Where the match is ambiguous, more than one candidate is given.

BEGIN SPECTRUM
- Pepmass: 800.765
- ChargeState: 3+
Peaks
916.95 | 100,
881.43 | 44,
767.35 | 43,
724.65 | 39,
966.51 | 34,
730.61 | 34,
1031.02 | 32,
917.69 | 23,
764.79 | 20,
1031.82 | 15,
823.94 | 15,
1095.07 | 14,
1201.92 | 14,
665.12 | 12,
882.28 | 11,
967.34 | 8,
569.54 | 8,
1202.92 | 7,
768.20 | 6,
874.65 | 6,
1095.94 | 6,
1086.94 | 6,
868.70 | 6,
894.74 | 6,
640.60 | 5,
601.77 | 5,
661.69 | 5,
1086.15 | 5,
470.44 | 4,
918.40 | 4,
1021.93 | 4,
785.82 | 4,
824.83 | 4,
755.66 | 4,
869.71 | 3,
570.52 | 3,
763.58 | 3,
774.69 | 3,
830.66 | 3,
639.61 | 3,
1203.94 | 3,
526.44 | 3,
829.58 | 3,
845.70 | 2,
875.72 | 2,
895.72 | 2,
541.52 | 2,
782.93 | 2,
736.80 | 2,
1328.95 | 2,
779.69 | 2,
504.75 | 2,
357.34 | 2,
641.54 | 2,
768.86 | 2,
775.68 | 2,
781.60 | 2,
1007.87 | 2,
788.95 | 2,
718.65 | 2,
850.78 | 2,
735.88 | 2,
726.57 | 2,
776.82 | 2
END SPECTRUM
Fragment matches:
- 470.44: b4
- 569.54: b5
- 570.52: b5 iso1
- 640.60: b6
- 641.54: b6 iso1
- 755.66: b7
- 767.35: y14^2
- 779.69: y7-18
- 823.94: y15^2
- 868.70: b8
- 869.71: b8 iso1
- 881.43: y16^2
- 916.95: y17^2
- 966.51: y18^2
- 1031.02: y19^2
What it could be:
1. LVQEVADLPLAEDIPIAHDSVR (90%)
Molecular formula: C106H174N28O35 | Explained intensity: 49% | Bond coverage: 6 of 21 | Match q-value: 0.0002

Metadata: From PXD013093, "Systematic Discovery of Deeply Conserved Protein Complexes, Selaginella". Source organism: Selaginella moellendorffii. Sample details: run type: fraction series; material: green tissue; extract: native protein extract, size exclusion chromatography; fraction: SEC fraction 23. The proteins had been digested by trypsin. The experiment used Orbitrap Fusion Lumos as its mass spectrometer. Fragment masses are of low resolution, good to about 0.5 m/z.